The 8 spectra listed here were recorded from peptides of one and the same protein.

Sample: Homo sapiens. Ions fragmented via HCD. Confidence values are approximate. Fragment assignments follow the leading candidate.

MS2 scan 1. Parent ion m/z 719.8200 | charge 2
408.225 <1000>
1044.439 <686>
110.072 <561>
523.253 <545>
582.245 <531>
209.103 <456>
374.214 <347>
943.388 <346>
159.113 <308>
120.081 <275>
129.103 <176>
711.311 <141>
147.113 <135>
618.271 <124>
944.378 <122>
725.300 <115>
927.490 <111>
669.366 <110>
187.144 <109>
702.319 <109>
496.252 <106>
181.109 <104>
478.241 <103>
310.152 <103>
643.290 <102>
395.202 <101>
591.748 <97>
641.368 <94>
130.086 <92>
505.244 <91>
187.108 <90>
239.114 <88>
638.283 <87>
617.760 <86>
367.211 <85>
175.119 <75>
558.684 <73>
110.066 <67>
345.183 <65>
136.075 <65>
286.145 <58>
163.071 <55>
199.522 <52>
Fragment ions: imm H = 110.072, imm F = 120.081, y1-H2O+ = 129.103, y1-NH3+ = 130.086, y1+ = 147.113, a2+ = 159.113, internal AH-CO = 181.109, b2+ = 187.108, internal AH = 209.103, internal HT = 239.114, internal AHT = 310.152, a4+ = 367.211, b4+ = 395.202, y4+ = 408.225, b5-H2O+ = 478.241, b5+ = 496.252, y5+ = 523.253, y11-H2O++ = 582.245, y12-H2O++ = 617.760, y6+ = 638.283, precursor-NH3++ = 711.311, y7+ = 725.300, y9+ = 943.388, y10+ = 1044.439
Candidate peptides:
1. SVAHTSMSDN[+0.9840]GGFK (99%)

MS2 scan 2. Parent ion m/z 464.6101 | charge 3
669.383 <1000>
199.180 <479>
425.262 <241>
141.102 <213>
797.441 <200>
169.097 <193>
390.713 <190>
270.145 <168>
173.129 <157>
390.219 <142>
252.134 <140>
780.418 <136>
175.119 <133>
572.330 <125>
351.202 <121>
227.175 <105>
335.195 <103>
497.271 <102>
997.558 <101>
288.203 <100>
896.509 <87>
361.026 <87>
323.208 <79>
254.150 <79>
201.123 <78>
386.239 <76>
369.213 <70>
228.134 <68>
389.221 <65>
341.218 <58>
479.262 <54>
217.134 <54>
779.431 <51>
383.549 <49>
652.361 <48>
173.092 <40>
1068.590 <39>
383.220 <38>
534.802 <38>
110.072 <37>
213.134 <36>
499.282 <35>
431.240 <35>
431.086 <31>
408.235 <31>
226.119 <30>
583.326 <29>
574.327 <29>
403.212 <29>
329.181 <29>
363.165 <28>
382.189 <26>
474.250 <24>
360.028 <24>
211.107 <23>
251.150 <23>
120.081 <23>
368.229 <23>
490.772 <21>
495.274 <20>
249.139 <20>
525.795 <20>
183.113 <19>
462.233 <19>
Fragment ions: imm H = 110.072, imm F = 120.081, internal PA-CO = 141.102, internal PA = 169.097, internal AT = 173.092, internal TV-CO = 173.129, y1+ = 175.119, internal TV-H2O = 183.113, a2+ = 199.180, internal TV = 201.123, y3++ = 213.134, internal QP = 226.119, b2+ = 227.175, internal VQ = 228.134, internal HL = 251.150, internal PAT-H2O = 252.134, internal PAT = 270.145, y2+ = 288.203, internal TVQ = 329.181, y5++ = 335.195, internal PATV = 369.213, internal PFH = 382.189, y10+++ = 389.221, y6-NH3++ = 390.713, y3-NH3+ = 408.235, y3+ = 425.262, y8-NH3++ = 490.772, internal PFHL = 495.274, internal PATVQ = 497.271, y8++ = 499.282, y9-H2O++ = 525.795, y9++ = 534.802, y4+ = 572.330, y10-H2O++ = 574.327, y10++ = 583.326, y5-NH3+ = 652.361, y5+ = 669.383, y6-NH3+ = 780.418, y6+ = 797.441, y7+ = 896.509, y8+ = 997.558, y9+ = 1068.590
Candidate peptides:
1. LLPATVQPFHLR (99%)

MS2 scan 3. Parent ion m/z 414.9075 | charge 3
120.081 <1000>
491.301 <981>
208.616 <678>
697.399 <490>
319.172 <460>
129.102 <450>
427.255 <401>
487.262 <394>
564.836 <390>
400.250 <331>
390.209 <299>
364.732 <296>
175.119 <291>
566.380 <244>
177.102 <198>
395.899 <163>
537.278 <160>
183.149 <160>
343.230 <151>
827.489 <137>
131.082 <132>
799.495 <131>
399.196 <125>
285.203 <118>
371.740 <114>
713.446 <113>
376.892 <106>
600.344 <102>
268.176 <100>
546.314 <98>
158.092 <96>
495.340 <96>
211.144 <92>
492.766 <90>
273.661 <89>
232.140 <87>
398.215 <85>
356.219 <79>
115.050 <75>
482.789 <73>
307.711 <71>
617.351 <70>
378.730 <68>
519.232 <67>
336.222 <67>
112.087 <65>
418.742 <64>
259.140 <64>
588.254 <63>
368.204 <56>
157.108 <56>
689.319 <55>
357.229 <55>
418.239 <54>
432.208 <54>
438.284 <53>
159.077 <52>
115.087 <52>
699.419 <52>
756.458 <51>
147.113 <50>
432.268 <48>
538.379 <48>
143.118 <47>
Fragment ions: imm R-NH3 = 112.087, b2+ = 115.050, imm F = 120.081, y1-H2O+ = 157.108, y1-NH3+ = 158.092, y1+ = 175.119, internal PL-CO = 183.149, y4++ = 208.616, internal PL = 211.144, y2+ = 232.140, b5++ = 273.661, internal KR = 285.203, y3+ = 319.172, y10+++ = 376.892, b7++ = 378.730, b4+ = 390.209, y11+++ = 395.899, y4-H2O+ = 398.215, y4-NH3+ = 399.196, y8-NH3++ = 418.742, y8++ = 427.255, internal RPLA = 438.284, y9-NH3++ = 482.789, y5+ = 487.262, y9++ = 491.301, internal KRPL = 495.340, b5+ = 546.314, y10++ = 564.836, y6+ = 600.344, y7+ = 697.399, b7+ = 756.458, a8+ = 799.495, b8+ = 827.489
Candidate peptides:
1. GGFKRPLAPSGR (99%)

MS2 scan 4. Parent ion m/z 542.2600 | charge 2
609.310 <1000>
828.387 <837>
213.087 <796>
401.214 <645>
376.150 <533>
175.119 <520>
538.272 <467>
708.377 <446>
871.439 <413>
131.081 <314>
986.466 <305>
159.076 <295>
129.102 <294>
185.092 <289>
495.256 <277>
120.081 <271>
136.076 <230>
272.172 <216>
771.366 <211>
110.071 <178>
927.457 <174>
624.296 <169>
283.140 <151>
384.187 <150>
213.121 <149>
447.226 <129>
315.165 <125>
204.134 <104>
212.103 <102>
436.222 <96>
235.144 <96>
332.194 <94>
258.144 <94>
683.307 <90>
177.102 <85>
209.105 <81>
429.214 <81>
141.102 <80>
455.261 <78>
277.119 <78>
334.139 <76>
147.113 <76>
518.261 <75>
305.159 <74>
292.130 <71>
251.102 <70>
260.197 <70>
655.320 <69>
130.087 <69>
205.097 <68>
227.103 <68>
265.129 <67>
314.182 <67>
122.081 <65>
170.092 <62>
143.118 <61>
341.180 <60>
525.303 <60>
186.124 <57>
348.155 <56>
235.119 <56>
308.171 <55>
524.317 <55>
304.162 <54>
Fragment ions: imm H = 110.071, imm Y = 136.076, y1+ = 175.119, a2+ = 185.092, internal AH = 209.105, b2+ = 213.087, internal PE = 227.103, internal HP = 235.119, y2+ = 304.162, y5++ = 305.159, internal VAH = 308.171, a3+ = 348.155, b3+ = 376.150, y3-NH3+ = 384.187, y3+ = 401.214, y7++ = 436.222, y4+ = 538.272, y5+ = 609.310, a6+ = 655.320, b6+ = 683.307, y6+ = 708.377, y7+ = 871.439, y8+ = 986.466
Candidate peptides:
1. PDYVAHPER (90%)

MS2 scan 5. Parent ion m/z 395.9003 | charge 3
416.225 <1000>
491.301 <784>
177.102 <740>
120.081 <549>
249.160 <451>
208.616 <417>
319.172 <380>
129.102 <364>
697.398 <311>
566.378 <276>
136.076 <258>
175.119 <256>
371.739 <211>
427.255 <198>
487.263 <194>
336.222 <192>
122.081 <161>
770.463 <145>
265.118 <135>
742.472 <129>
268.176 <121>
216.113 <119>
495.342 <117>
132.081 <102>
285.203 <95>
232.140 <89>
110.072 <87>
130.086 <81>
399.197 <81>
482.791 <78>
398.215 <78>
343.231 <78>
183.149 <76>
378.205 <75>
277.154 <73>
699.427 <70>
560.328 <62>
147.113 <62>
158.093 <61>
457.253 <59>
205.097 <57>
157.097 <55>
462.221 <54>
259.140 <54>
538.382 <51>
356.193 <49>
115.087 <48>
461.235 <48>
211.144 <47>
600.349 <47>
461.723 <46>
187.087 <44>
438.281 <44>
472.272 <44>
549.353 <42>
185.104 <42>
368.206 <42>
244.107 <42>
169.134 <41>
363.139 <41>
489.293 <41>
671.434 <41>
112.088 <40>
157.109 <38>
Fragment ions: imm R-NH3 = 112.088, imm F = 120.081, y1-H2O+ = 157.109, y1-NH3+ = 158.093, y1+ = 175.119, a2+ = 177.102, internal PL-CO = 183.149, b2-H2O+ = 187.087, b2+ = 205.097, y4++ = 208.616, internal PL = 211.144, y2+ = 232.140, internal KR = 285.203, y3+ = 319.172, y4-H2O+ = 398.215, y4-NH3+ = 399.197, y4+ = 416.225, y8++ = 427.255, internal RPLA = 438.281, y9-NH3++ = 482.791, y5+ = 487.263, b4+ = 489.293, y9++ = 491.301, internal KRPL = 495.342, y6+ = 600.349, a6+ = 671.434, y7+ = 697.398, b6+ = 699.427, a7+ = 742.472, b7+ = 770.463
Candidate peptides:
1. GFKRPLAPSGR (99%)

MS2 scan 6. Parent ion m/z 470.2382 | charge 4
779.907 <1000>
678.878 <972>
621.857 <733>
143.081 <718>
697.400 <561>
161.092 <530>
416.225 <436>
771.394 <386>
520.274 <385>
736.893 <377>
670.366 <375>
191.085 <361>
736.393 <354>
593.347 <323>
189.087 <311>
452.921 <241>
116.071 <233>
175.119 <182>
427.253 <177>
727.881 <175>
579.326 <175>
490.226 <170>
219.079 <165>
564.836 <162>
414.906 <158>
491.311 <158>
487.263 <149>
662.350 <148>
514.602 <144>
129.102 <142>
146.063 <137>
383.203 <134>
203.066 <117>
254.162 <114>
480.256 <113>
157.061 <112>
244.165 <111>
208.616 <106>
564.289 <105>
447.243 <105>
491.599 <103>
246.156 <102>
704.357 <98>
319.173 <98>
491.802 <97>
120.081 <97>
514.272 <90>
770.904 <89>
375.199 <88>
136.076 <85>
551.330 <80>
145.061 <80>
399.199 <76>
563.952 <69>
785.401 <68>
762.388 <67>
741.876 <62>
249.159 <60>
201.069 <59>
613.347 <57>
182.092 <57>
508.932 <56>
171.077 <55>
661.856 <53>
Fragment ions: imm F = 120.081, internal SG = 145.061, a2+ = 161.092, b2-H2O+ = 171.077, y1+ = 175.119, b2+ = 189.087, internal SM-CO = 191.085, internal SM-H2O = 201.069, internal SD = 203.066, y4++ = 208.616, internal SM = 219.079, internal RP = 254.162, y3+ = 319.173, y4-NH3+ = 399.199, y12+++ = 414.906, y4+ = 416.225, y8++ = 427.253, y13+++ = 452.921, y5+ = 487.263, y15+++ = 520.274, y16+++ = 563.952, y16+++ isotope = 564.289, y10++ = 564.836, y11++ = 593.347, y12-NH3++ = 613.347, y12++ = 621.857, y13-NH3++ = 670.366, y13++ = 678.878, y7+ = 697.400, y14-NH3++ = 727.881, y14++ = 736.393, y14++ isotope = 736.893, y15-H2O++ = 770.904, y15++ = 779.907
Candidate peptides:
1. TSMSDNGGFKRPLAPSGR (99%)

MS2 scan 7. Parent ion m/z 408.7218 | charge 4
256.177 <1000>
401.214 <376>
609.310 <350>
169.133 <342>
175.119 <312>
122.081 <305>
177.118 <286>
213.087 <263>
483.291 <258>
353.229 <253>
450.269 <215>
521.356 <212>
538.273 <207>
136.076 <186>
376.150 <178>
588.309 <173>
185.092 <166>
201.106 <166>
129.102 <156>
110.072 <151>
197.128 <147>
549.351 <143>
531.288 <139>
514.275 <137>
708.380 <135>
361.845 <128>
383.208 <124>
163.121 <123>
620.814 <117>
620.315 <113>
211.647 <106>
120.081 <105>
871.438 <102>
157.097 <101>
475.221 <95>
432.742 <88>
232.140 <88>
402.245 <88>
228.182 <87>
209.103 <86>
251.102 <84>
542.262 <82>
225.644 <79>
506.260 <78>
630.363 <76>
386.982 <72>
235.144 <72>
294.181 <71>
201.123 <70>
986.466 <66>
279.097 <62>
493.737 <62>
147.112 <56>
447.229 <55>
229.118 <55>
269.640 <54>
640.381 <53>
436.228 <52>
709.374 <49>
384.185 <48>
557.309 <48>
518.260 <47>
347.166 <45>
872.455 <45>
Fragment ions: imm H = 110.072, b2-NH3++ = 120.081, imm Y = 136.076, internal VP-CO = 169.133, y1+ = 175.119, b3++ = 177.118, internal PD-CO = 185.092, internal VP = 197.128, internal AH = 209.103, internal PD = 213.087, b4++ = 225.644, a2+ = 228.182, internal DY-CO = 251.102, b2+ = 256.177, y4++ = 269.640, internal DY = 279.097, internal VPP = 294.181, b3+ = 353.229, y9+++ = 361.845, internal PDY = 376.150, y3-H2O+ = 383.208, y3-NH3+ = 384.185, y3+ = 401.214, y7++ = 436.228, internal VPDY = 475.221, y8++ = 493.737, internal PPVPD = 506.260, a5+ = 521.356, y4+ = 538.273, y9++ = 542.262, b5+ = 549.351, y5+ = 609.310, y6+ = 708.380, y7+ = 871.438, y8+ = 986.466
Candidate peptides:
1. RVPPVPDYVAHPER (99%)

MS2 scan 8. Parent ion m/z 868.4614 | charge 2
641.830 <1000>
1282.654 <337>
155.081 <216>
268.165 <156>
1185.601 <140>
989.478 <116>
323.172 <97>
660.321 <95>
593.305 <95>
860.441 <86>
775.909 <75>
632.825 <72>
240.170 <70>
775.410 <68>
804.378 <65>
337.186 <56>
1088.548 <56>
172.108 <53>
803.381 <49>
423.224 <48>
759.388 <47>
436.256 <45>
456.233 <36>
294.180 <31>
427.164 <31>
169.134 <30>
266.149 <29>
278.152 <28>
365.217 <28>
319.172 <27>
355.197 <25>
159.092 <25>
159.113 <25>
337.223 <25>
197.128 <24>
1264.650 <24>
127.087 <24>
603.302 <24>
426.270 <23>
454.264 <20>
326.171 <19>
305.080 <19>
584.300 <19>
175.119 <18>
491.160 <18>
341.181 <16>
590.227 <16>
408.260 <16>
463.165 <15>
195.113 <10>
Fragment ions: internal PG-CO = 127.087, internal PG = 155.081, a2+ = 159.113, internal VP-CO = 169.134, y1+ = 175.119, internal PP = 195.113, internal VP = 197.128, b3-H2O+ = 266.149, internal PGL = 268.165, internal PPV = 294.180, y3+ = 319.172, b4-H2O+ = 323.172, internal PVE = 326.171, b4+ = 341.181, internal PGLP = 365.217, internal PPVE = 423.224, a5+ = 426.270, b5-H2O+ = 436.256, b5+ = 454.264, y4+ = 456.233, y11-H2O++ = 584.300, y11++ = 593.305, y5+ = 603.302, y12-H2O++ = 632.825, y12++ = 641.830, y6+ = 660.321, y7+ = 759.388, y15++ = 775.410, y15++ isotope = 775.909, y8+ = 860.441, y9+ = 989.478, y10+ = 1088.548, y11+ = 1185.601, y12-H2O+ = 1264.650, y12+ = 1282.654
Candidate peptides:
1. SVPGLPPVETVGFHGSR (99%)

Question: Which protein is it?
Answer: U5 small nuclear ribonucleoprotein TSSC4 (TSSC4, Q9Y5U2).

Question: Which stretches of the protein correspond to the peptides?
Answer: LLPATVQPFHLR (72-83), SVAHTSMSDNGGFK (110-123), TSMSDNGGFKRPLAPSGR (114-131), GGFKRPLAPSGR (120-131), GFKRPLAPSGR (121-131), RVPPVPDYVAHPER (148-161), PDYVAHPER (153-161), SVPGLPPVETVGFHGSR (292-308).

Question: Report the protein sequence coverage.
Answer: The covered part amounts to 65 of 329 residues (20%).